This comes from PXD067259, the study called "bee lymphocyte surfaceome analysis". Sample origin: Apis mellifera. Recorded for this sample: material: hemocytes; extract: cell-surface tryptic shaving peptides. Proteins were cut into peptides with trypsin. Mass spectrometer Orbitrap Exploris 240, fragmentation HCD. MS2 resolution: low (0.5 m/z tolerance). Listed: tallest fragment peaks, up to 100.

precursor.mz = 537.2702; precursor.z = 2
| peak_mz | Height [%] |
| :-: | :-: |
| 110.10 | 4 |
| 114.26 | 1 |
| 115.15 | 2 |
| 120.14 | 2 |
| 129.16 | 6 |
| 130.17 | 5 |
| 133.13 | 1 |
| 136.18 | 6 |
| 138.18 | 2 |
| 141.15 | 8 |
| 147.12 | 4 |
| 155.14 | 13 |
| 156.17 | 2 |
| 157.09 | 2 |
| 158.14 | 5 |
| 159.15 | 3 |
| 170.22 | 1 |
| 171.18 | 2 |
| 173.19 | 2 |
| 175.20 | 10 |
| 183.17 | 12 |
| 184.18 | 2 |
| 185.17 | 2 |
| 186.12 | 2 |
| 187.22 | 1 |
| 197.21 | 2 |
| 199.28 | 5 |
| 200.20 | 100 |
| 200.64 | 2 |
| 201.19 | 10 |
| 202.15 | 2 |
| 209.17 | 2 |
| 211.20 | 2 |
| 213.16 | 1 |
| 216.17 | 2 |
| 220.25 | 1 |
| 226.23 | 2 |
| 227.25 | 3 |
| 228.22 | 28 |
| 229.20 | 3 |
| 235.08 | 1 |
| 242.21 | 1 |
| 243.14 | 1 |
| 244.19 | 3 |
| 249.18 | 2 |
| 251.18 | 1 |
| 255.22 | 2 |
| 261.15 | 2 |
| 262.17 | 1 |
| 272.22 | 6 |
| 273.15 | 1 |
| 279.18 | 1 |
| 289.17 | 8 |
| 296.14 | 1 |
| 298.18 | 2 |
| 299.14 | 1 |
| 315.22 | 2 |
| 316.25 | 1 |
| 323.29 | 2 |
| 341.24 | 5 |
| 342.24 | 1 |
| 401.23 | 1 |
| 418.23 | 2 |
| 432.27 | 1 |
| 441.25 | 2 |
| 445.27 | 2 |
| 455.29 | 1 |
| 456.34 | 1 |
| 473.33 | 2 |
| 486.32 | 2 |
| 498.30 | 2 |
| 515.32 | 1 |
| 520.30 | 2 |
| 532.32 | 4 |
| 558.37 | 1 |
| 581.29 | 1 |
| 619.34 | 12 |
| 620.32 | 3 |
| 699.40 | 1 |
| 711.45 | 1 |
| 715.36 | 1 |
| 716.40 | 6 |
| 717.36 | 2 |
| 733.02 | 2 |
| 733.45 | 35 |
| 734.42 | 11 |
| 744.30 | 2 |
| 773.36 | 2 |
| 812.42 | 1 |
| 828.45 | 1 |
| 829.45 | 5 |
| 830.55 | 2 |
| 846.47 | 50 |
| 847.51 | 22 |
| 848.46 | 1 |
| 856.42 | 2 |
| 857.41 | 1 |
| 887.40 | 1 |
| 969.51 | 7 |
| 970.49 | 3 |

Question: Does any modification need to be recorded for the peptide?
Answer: No, nothing to report.

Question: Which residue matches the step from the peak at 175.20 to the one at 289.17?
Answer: The spacing comes out at 113.97. That corresponds to asparagine (N), residue mass 114.04.

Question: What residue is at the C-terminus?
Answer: Residue: arginine (R).

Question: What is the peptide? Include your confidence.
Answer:
1. NIINSNENR (99%)

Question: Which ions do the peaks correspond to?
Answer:
175.20,y1
289.17,y2
418.23,y3
532.32,y4
619.34,y5
733.45,y6
846.47,y7
228.22,b2
341.24,b3
158.14,y1-NH3
272.22,y2-NH3
716.40,y6-NH3
829.45,y7-NH3
200.20,a2
620.32,y5 iso1
717.36,y6-NH3 iso1
734.42,y6 iso1
830.55,y7-NH3 iso1
847.51,y7 iso1

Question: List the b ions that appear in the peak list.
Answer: b2 and b3.

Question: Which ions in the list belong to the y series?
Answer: y1, y2, y3, y4, y5, y6 and y7.

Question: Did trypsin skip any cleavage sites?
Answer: Missed sites: 0.